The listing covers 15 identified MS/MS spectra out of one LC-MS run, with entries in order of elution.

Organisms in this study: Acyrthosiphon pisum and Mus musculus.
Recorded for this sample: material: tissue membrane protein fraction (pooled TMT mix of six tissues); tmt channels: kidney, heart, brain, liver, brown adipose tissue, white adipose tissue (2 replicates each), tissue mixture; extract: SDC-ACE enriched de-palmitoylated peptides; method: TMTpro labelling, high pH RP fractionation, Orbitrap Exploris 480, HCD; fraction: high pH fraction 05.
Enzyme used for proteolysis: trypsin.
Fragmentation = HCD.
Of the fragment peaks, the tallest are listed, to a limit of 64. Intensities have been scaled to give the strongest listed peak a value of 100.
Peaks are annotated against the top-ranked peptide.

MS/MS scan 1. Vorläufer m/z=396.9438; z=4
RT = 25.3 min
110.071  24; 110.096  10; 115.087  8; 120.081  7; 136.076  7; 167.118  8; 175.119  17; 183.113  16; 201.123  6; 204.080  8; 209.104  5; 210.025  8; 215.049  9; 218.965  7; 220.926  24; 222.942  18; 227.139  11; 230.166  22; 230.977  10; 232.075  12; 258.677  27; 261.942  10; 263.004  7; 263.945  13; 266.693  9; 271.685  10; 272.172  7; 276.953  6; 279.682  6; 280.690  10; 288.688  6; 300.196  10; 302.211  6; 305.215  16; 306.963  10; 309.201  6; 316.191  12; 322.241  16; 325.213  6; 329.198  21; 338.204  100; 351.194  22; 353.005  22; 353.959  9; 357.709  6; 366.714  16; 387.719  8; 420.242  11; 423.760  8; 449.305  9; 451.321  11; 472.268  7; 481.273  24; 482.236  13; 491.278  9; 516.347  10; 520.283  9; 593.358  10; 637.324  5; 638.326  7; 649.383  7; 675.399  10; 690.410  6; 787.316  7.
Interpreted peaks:
175.119 y1
787.316 y6
420.242 b1
491.278 b2
110.071 Imm-H
305.215 intact tag
Best candidate: [+304.2071]-DAVAHC[+57.0215]HEADR 90%
Cleavages seen: 4 of 10 | From protein: E3 SUMO-protein ligase RanBP2 (Ranbp2, Q9ERU9) | Location: 183-193 | Residues whose order the peaks leave open: V3-H5, C6-D10

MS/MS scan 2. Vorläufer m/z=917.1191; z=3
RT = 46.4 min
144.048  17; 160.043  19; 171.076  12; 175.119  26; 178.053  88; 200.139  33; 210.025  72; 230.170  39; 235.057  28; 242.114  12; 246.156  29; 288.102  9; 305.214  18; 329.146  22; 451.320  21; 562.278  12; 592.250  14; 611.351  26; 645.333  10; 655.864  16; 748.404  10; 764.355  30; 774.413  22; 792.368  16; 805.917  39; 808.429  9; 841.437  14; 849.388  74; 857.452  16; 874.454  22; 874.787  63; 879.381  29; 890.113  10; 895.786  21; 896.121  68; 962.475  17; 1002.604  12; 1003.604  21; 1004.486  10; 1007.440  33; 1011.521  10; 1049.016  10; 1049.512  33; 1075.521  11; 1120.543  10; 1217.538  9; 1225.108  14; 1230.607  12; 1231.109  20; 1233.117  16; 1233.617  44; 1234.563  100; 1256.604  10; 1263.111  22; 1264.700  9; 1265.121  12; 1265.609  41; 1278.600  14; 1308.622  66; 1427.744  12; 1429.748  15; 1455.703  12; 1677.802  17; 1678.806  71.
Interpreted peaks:
451.320 y1
611.351 y2
774.413 y3
655.864 b6++
748.404 b8++
805.917 b9++
841.437 b10++
857.452 y4-CH4SO
1004.486 y5-CH4SO
1075.521 y6-CH4SO
1049.016 y12-H2O++
895.786 precursor-CH4SO+++
305.214 intact tag
Best candidate: [+304.2071]-SENK[+304.2071]NEGQDAM[+15.9949]M[+15.9949]YC[+57.0215]K[+304.2071] 90%
Cleavages seen: 7 of 14 | From protein: Neuroplastin (Nptn, P97300) | Location: 245-259 | Residues whose order the peaks leave open: S1-E6, G7-Q8

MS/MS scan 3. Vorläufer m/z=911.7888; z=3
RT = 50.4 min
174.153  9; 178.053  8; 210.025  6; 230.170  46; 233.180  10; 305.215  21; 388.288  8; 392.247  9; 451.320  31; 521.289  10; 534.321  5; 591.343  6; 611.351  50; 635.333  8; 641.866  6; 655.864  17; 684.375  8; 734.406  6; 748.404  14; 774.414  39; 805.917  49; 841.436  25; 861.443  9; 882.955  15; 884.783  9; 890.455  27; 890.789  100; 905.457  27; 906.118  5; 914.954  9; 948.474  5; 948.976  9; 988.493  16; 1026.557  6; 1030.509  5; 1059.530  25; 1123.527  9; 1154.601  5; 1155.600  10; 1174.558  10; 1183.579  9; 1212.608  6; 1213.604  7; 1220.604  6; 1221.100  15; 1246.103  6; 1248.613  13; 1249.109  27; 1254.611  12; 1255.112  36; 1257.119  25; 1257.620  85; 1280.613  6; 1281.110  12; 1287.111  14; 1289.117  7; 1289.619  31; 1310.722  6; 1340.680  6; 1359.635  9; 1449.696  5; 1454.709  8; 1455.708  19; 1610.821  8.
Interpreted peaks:
451.320 y1
611.351 y2
774.414 y3
905.457 y4
1123.527 y6
392.247 b1
521.289 b2
635.333 b3
534.321 b4++
591.343 b5++
1310.722 b6
655.864 b6++
684.375 b7++
748.404 b8++
1610.821 b9
805.917 b9++
841.436 b10++
914.954 b11++
988.493 y5-CH4SO
1059.530 y6-CH4SO
1174.558 y7-CH4SO
1359.635 y9-CH4SO
890.455 precursor-CH4SO+++
906.118 precursor-NH3+++
305.215 intact tag
Best candidate: [+304.2071]-SENK[+304.2071]NEGQDAM[+15.9949]MYC[+57.0215]K[+304.2071] 99%
Cleavages seen: 14 of 14 | From protein: Neuroplastin (Nptn, P97300) | Location: 245-259 | Residues whose order the peaks leave open: none

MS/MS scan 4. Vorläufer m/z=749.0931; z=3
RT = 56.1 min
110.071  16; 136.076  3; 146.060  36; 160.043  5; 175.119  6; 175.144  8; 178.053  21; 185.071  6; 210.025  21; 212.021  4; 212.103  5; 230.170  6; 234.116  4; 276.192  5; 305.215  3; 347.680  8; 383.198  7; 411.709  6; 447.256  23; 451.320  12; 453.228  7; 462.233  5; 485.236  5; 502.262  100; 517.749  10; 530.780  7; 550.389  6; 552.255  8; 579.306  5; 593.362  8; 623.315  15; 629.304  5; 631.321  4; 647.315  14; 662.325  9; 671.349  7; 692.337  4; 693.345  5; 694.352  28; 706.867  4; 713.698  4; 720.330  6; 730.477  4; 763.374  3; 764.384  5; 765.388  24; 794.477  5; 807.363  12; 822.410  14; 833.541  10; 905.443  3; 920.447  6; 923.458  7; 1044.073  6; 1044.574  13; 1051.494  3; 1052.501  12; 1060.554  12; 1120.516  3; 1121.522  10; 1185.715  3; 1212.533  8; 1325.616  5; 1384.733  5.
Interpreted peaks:
451.320 y1
550.389 y2
833.541 y5
1185.715 y9
593.362 y9++
1060.554 b6
530.780 b6++
579.306 b7++
671.349 b9++
706.867 b10++
305.215 intact tag
Best candidate: [+304.2071]-C[+57.0215]REPVNPPSAPSVVK[+304.2071] 90%
Cleavages seen: 6 of 14 | From protein: Titin (Ttn, A2ASS6) | Location: 30036-30050 | Residues whose order the peaks leave open: C1-N6, P8-S9, P11-V13

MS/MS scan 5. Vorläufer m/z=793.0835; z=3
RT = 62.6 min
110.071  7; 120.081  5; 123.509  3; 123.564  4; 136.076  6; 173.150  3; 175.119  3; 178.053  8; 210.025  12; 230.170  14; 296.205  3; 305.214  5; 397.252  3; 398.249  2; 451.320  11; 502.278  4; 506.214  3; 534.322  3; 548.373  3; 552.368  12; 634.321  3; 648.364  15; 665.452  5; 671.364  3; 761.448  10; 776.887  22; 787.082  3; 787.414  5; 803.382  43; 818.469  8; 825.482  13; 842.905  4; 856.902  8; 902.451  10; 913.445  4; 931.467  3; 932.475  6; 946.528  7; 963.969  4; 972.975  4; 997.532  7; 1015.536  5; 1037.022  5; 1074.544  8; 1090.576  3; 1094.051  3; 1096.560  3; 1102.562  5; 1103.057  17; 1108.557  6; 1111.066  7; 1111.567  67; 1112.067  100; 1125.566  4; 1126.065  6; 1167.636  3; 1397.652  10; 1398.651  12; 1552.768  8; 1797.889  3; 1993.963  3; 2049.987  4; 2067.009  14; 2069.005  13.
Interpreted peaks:
451.320 y1
552.368 y2
665.452 y3
825.482 y4
997.532 y6
1167.636 y8
634.321 b9++
1552.768 b12
776.887 b12++
856.902 b13++
913.445 b14++
963.969 b15++
932.475 b6-NH3
787.082 precursor-H2O+++
787.414 precursor-NH3+++
120.081 Imm-F
305.214 intact tag
Best candidate: [+304.2071]-GSSQREFNGLGDC[+57.0215]LTK[+304.2071] 99%
Cleavages seen: 7 of 15 | From protein: ADP/ATP translocase 1 (Slc25a4, P48962) | Location: 148-163 | Residues whose order the peaks leave open: G1-N8, G11-D12

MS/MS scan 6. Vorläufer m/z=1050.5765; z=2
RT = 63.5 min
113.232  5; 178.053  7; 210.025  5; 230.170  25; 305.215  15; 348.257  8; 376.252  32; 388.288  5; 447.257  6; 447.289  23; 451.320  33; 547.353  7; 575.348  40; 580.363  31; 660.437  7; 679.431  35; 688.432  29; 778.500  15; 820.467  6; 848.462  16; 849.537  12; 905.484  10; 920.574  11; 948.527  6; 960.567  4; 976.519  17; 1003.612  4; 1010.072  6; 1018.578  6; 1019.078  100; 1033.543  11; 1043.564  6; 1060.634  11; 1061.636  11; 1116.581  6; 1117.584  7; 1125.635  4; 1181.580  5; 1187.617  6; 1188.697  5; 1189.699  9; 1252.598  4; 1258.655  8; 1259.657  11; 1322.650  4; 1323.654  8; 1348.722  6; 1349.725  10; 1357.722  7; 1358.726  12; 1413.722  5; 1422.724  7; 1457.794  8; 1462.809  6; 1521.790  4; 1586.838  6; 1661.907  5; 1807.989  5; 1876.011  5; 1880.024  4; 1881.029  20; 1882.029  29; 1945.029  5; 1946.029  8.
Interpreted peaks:
451.320 y1
580.363 y2
679.431 y3
778.500 y4
849.537 y5
920.574 y6
376.252 b1
447.289 b2
575.348 b3
688.432 b4
848.462 b5
905.484 b6
976.519 b7
1033.543 b8
1322.650 b11
1003.612 y7-CH4SO
1060.634 y8-CH4SO
1188.697 y10-CH4SO
1348.722 y11-CH4SO
1116.581 b9-CH4SO
1187.617 b10-CH4SO
1258.655 b11-CH4SO
1357.722 b12-CH4SO
348.257 a1
547.353 a3
660.437 a4
820.467 a5
948.527 a7
1018.578 precursor-CH4SO++
305.215 intact tag
1061.636 y8-CH4SO 13C
1117.584 b9-CH4SO 13C
1259.657 b11-CH4SO 13C
1349.725 y11-CH4SO 13C
Best candidate: [+304.2071]-AAQLC[+57.0215]GAGM[+15.9949]AAVVEK[+304.2071] 99%
Cleavages seen: 14 of 14 | From protein: Hexokinase-1 (Hk1, P17710) | Location: 886-900 | Residues whose order the peaks leave open: none

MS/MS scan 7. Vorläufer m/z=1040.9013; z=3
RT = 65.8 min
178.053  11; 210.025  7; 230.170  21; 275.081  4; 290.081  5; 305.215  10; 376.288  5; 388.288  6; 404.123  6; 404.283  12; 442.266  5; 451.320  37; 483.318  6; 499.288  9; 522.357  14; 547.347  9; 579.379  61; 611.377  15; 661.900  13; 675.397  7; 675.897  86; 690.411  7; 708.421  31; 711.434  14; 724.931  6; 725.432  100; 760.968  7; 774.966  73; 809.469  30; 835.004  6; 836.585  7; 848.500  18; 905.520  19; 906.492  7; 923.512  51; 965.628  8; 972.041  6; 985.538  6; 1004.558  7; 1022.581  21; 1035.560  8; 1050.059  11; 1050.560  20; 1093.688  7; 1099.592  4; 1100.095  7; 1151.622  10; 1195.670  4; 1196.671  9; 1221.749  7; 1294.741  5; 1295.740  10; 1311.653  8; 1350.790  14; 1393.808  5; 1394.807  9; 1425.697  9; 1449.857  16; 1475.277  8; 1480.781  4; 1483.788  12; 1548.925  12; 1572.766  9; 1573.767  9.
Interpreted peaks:
451.320 y1
522.357 y2
579.379 y3
708.421 y4
809.469 y5
923.512 y6
1022.581 y7
1151.622 y8
1311.653 y9
1425.697 y10
1572.766 y11
404.283 b1
836.585 b2
965.628 b3
483.318 b3++
1093.688 b4
547.347 b4++
1221.749 b5
611.377 b5++
1350.790 b6
675.897 b6++
1449.857 b7
725.432 b7++
1548.925 b8
774.966 b8++
848.500 b9++
905.520 b10++
985.538 b11++
1050.059 b12++
1099.592 b13++
690.411 y4-H2O
906.492 y6-NH3
376.288 a1
275.081 internal NC[+57.0215]
290.081 internal C[+57.0215]E
404.123 internal NC[+57.0215]E
305.215 intact tag
1050.560 b12++ 13C
1100.095 b13++ 13C
1573.767 y11 13C
Best candidate: [+304.2071]-VK[+304.2071]EQQEVVFNC[+57.0215]EVNTEGAK[+304.2071] 99%
Cleavages seen: 18 of 18 | From protein: Titin (Ttn, A2ASS6) | Location: 14440-14458 | Residues whose order the peaks leave open: none

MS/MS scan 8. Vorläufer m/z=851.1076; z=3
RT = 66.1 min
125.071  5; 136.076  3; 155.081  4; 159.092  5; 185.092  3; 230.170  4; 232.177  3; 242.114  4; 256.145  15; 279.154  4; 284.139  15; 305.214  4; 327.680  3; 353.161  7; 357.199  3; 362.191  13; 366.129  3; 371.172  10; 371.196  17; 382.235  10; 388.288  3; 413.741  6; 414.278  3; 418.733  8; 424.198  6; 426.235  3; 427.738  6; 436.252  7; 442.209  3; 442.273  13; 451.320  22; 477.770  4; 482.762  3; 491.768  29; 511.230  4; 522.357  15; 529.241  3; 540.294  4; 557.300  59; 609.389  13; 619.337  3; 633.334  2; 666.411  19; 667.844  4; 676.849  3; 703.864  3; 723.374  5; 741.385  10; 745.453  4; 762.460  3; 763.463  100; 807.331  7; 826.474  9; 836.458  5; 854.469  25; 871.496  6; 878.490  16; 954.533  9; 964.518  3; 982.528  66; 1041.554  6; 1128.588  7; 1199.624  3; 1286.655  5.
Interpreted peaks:
451.320 y1
522.357 y2
609.389 y3
666.411 y4
763.463 y5
382.235 y5++
878.490 y6
1041.554 y7
1128.588 y8
1199.624 y9
1286.655 y10
442.273 b1
557.300 b2
279.154 b2++
327.680 b3++
741.385 b4
371.196 b4++
854.469 b5
427.738 b5++
982.528 b6
491.768 b6++
540.294 b7++
633.334 b8++
676.849 b9++
745.453 y5-H2O
723.374 b4-H2O
362.191 b4-H2O++
836.458 b5-H2O
418.733 b5-H2O++
964.518 b6-H2O
482.762 b6-H2O++
667.844 b9-H2O++
414.278 a1
826.474 a5
954.533 a6
155.081 internal PG
185.092 internal PS
242.114 internal PGS
256.145 internal PW-CO
284.139 internal PW
353.161 internal PWS-H2O
366.129 internal SYD
371.172 internal PWS
426.235 internal PSLQ
442.209 internal PWSA
529.241 internal PWSAS
136.076 Imm-Y
159.092 Imm-W
305.214 intact tag
Best candidate: [+304.2071]-HDPSLQPWSASYDPGSAK[+304.2071] 99%
Cleavages seen: 17 of 17 | From protein: Carbonic anhydrase 3 (Ca3, P16015) | Location: 40-57 | Residues whose order the peaks leave open: none

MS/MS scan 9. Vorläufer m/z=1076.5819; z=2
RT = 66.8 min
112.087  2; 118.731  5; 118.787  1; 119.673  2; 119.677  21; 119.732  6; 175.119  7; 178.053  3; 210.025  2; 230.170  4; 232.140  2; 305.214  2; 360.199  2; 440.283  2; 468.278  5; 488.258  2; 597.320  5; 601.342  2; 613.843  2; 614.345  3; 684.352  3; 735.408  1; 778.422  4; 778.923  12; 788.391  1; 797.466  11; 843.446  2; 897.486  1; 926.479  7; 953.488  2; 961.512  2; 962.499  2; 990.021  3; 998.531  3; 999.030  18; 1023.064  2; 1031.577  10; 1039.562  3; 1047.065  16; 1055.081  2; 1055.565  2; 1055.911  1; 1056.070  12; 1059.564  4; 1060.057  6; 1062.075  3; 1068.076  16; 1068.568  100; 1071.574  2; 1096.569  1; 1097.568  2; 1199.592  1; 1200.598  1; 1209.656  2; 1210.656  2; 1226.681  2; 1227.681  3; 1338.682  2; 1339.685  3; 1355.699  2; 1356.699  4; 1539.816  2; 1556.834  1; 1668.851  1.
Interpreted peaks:
175.119 y1
232.140 y2
360.199 y3
488.258 y4
601.342 y5
797.466 y7
1226.681 y10
613.843 y10++
778.422 y13++
468.278 b1
597.320 b2
684.352 b3
926.479 b5
1039.562 b6
1199.592 b7
1355.699 b8
1096.569 y9-NH3
1209.656 y10-NH3
440.283 a1
1068.076 precursor-NH3++
112.087 Imm-R-NH3
305.214 intact tag
1097.568 y9-NH3 13C
1200.598 b7 13C
1210.656 y10-NH3 13C
Best candidate: [+304.2071]-YESLELC[+57.0215]RPVLQQGR 99%
Cleavages seen: 12 of 14 | Residues whose order the peaks leave open: L4-E5, P9-V10

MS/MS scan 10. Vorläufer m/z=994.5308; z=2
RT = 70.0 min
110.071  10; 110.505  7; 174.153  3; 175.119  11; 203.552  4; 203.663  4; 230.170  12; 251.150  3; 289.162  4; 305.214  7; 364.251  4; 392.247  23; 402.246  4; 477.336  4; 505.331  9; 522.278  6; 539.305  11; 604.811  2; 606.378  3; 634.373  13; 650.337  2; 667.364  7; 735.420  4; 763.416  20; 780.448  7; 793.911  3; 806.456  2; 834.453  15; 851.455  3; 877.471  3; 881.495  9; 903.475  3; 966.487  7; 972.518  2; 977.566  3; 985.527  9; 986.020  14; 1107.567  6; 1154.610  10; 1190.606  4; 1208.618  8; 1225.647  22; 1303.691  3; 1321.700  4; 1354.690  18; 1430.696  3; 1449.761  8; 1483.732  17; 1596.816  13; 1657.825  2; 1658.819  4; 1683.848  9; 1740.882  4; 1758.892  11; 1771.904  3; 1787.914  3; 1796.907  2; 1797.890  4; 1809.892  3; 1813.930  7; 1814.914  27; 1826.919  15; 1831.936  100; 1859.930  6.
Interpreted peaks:
175.119 y1
289.162 y2
402.246 y3
539.305 y4
667.364 y5
780.448 y6
881.495 y7
1154.610 y9
1225.647 y10
1354.690 y11
1483.732 y12
1596.816 y13
392.247 b1
505.331 b2
634.373 b3
763.416 b4
834.453 b5
1107.567 b7
1208.618 b8
1321.700 b9
1449.761 b10
793.911 b11++
1813.930 b13
522.278 y4-NH3
650.337 y5-NH3
604.811 y10-NH3++
1190.606 b8-H2O
1303.691 b9-H2O
1796.907 b13-NH3
364.251 a1
477.336 a2
606.378 a3
735.420 a4
806.456 a5
985.527 precursor-H2O++
986.020 precursor-NH3++
251.150 internal HL
110.071 Imm-H
305.214 intact tag
Best candidate: [+304.2071]-SIEEAC[+57.0215]LTLQHLNR 99%
Cleavages seen: 12 of 13 | From protein: Microtubule-associated protein 1A (Map1a, Q9QYR6) | Location: 155-168 | Residues whose order the peaks leave open: C6-L7

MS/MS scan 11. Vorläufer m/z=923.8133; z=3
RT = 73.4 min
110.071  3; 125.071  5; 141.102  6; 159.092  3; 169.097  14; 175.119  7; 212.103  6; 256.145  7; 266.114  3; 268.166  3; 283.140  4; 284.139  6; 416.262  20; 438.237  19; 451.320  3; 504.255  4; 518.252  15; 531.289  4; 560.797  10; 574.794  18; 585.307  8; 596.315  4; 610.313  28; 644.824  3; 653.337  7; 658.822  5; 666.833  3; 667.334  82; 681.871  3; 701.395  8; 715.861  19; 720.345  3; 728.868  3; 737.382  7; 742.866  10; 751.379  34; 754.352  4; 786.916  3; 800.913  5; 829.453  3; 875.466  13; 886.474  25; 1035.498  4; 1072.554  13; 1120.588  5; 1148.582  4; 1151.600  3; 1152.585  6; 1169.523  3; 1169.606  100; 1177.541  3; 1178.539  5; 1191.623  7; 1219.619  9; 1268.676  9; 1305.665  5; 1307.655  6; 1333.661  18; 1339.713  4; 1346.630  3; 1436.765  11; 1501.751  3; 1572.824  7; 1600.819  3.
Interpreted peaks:
175.119 y1
416.262 y3
531.289 y4
701.395 y6
829.453 y7
886.474 y8
1072.554 y9
1169.606 y10
585.307 y10++
1268.676 y11
1339.713 y12
1436.765 y13
875.466 b6
438.237 b6++
1035.498 b7
518.252 b7++
1148.582 b8
574.794 b8++
1219.619 b9
610.313 b9++
1333.661 b10
667.334 b10++
715.861 b11++
1501.751 b12
751.379 b12++
1600.819 b13
800.913 b13++
1151.600 y10-H2O
1152.585 y10-NH3
658.822 b10-NH3++
742.866 b12-NH3++
1120.588 a8
1191.623 a9
1305.665 a10
1572.824 a13
141.102 internal PA-CO
169.097 internal PA
212.103 internal NP
256.145 internal PW-CO
268.166 internal PAV
283.140 internal ANP
284.139 internal PW
159.092 Imm-W
Best candidate: [+304.2071]-RGNAGDC[+57.0215]LANPAVPWGQGIDIQR 99%
Cleavages seen: 15 of 22 | From protein: Glutamate receptor 1 (Gria1, P23818) | Location: 317-339 | Residues whose order the peaks leave open: R1-D6, G18-I19, I21-Q22

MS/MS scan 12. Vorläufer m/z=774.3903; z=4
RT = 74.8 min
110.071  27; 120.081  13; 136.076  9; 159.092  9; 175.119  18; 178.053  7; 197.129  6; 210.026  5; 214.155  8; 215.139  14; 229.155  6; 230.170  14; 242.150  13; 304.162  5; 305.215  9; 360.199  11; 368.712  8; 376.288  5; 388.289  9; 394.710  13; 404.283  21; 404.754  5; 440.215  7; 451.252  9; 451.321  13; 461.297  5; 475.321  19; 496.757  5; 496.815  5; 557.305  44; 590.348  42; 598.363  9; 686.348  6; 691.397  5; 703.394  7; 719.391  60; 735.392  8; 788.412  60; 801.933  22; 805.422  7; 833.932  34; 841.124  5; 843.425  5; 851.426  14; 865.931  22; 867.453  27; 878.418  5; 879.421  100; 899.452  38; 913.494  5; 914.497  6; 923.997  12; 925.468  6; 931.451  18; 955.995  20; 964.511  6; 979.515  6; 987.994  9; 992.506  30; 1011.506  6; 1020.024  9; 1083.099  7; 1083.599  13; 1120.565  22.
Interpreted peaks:
175.119 y1
304.162 y2
557.305 y5
686.348 y6
735.392 y10++
865.931 y13++
931.451 y14++
987.994 y15++
404.283 b1
475.321 b2
590.348 b3
719.391 b4
879.421 b5
992.506 b6
1120.565 b7
703.394 y10-CH4SO++
833.932 y13-CH4SO++
899.452 y14-CH4SO++
955.995 y15-CH4SO++
376.288 a1
691.397 a4
851.426 a5
964.511 a6
214.155 internal IQ-CO
242.150 internal IQ
120.081 Imm-F
305.215 intact tag
Best candidate: [+304.2071]-VADEC[+57.0215]IQIMGGM[+15.9949]GFM[+15.9949]K[+304.2071]EPGVER 95%
Cleavages seen: 14 of 21 | From protein: Very long-chain specific acyl-CoA dehydrogenase, mitochondrial (Acadvl, P50544) | Location: 430-451 | Residues whose order the peaks leave open: G10-M12, G13-K16, P18-V20

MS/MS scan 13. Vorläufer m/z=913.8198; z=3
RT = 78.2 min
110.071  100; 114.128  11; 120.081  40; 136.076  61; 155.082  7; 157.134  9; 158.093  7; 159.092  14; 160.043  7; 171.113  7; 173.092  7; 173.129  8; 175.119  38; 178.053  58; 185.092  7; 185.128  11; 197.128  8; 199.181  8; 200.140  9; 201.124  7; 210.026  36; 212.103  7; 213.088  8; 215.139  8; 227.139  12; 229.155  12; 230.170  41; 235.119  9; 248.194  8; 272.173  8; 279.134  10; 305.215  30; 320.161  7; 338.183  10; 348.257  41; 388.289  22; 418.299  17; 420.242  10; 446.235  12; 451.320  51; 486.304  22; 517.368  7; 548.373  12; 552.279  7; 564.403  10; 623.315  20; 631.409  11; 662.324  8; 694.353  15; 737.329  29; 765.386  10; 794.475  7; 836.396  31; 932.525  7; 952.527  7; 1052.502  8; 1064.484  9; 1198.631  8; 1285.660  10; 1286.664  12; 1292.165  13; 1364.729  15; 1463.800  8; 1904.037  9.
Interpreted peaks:
175.119 y1
486.304 y4
1364.729 y9
1463.800 y10
1904.037 y14
952.527 y14++
420.242 b1
737.329 b4
836.396 b5
1064.484 b7
158.093 y1-NH3
305.215 intact tag
Best candidate: [+304.2071]-DSDDVPMVLVGNK[+304.2071]C[+57.0215]DLPTR 90%
Cleavages seen: 8 of 18 | From protein: GTPase NRas (Nras, P08556) | Location: 105-123 | Residues whose order the peaks leave open: S2-D4, P6-M7, V8-L9, G11-D15, L16-T18

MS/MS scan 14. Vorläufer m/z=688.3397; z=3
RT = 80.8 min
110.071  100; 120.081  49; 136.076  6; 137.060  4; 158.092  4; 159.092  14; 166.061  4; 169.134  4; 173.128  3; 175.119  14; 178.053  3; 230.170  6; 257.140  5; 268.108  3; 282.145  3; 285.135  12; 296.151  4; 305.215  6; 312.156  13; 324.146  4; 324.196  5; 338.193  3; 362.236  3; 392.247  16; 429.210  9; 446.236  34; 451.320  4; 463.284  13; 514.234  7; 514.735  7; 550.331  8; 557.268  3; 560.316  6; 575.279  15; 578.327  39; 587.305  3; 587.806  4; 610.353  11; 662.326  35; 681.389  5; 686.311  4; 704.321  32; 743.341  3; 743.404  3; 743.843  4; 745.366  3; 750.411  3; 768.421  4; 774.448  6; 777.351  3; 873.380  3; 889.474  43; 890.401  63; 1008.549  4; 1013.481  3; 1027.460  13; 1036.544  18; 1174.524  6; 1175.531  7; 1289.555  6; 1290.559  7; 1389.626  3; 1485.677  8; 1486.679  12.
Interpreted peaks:
175.119 y1
446.236 y4
575.279 y5
704.321 y6
890.401 y7
1027.460 y8
514.234 y8++
1174.524 y9
1289.555 y10
1485.677 y12
743.341 y12++
392.247 b1
578.327 b2
774.448 b4
889.474 b5
1036.544 b6
587.305 b7++
158.092 y1-NH3
429.210 y4-NH3
557.268 y5-H2O
686.311 y6-H2O
873.380 y7-NH3
560.316 b2-H2O
550.331 a2
1008.549 a6
257.140 internal FH-CO
285.135 internal FH
296.151 internal HW-CO
312.156 internal PVD
324.146 internal HW
110.071 Imm-H
120.081 Imm-F
159.092 Imm-W
305.215 intact tag
514.735 y8++ 13C
587.806 b7++ 13C
743.843 y12++ 13C
1175.531 y9 13C
1290.559 y10 13C
1486.679 y12 13C
Best candidate: [+304.2071]-SWPVDFHWEEPSSR 99%
Cleavages seen: 10 of 13 | From protein: Phosphatidylserine lipase ABHD16A (Abhd16a, Q9Z1Q2) | Location: 155-168 | Residues whose order the peaks leave open: P3-V4, P11-S13

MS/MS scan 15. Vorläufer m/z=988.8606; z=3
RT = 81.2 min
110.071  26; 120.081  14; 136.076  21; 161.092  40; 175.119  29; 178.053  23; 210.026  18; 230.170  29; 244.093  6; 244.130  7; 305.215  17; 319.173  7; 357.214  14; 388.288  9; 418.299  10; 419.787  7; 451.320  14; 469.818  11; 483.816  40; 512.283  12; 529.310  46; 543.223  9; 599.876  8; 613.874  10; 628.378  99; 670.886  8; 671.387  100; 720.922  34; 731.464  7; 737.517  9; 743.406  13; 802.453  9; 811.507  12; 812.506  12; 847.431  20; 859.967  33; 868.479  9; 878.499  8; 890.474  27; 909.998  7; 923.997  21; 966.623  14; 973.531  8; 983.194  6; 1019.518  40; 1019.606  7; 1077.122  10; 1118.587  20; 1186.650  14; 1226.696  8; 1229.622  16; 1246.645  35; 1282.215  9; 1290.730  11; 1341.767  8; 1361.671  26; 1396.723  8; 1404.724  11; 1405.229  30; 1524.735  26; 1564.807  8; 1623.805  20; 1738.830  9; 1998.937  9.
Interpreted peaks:
175.119 y1
319.173 y3
529.310 y5
628.378 y6
743.406 y7
890.474 y8
1019.518 y9
1118.587 y10
1246.645 y11
1361.671 y12
1524.735 y13
1623.805 y14
1738.830 y15
1998.937 y17
737.517 b1
419.787 b2++
966.623 b3
483.816 b3++
613.874 b5++
1341.767 b6
671.387 b6++
720.922 b7++
802.453 b8++
859.967 b9++
923.997 b10++
973.531 b11++
512.283 y5-NH3
1229.622 y11-NH3
244.093 internal DQ
120.081 Imm-F
136.076 Imm-Y
305.215 intact tag
Best candidate: [+304.2071]-K[+304.2071]TQPYDVYDQVEFDVPIGSR 99%
Cleavages seen: 16 of 19 | From protein: NADH dehydrogenase [ubiquinone] iron-sulfur protein 2, mitochondrial (Ndufs2, Q91WD5) | Location: 304-323 | Residues whose order the peaks leave open: P4-Y5, P16-I17, G18-S19